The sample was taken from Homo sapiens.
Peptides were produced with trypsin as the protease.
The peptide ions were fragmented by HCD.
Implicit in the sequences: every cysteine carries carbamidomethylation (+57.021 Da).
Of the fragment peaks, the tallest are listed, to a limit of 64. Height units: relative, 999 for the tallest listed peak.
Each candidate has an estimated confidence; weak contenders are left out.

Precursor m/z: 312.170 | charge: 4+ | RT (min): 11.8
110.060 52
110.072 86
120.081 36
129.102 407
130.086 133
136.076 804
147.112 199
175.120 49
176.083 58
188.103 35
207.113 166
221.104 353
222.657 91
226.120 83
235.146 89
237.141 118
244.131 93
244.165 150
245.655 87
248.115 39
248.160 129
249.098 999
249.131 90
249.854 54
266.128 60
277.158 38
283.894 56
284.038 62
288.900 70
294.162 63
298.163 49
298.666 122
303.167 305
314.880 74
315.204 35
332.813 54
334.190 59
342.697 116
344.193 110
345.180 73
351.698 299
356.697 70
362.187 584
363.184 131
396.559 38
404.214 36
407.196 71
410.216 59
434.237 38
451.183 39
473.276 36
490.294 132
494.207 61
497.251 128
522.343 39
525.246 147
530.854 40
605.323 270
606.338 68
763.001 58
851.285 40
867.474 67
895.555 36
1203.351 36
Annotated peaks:
147.112  y1
248.160  y2
490.294  y4
245.655  y4++
605.323  y5
303.167  y5++
867.474  y7
434.237  y7++
266.128  b2
129.102  y1-H2O
130.086  y1-NH3
344.193  y3-H2O
345.180  y3-NH3
473.276  y4-NH3
237.141  y4-NH3++
294.162  y5-H2O++
248.115  b2-H2O
249.098  b2-NH3
362.187  b3-NH3
525.246  b4-NH3
244.131  DK internal
110.072  imm(H)
136.076  imm(Y)
Match: QHLYVDKNTK - almost certain, 99%
Molecular formula: C55H88N16O17 | Matched intensity: 60% | From protein: Succinate--CoA ligase [ADP/GDP-forming] subunit alpha, mitochondrial (SUCLG1, P53597) | Residues: 48-57 | Organism: Homo sapiens | Order not shown by the fragments: Q1-H2, Y4-V5, K7-N8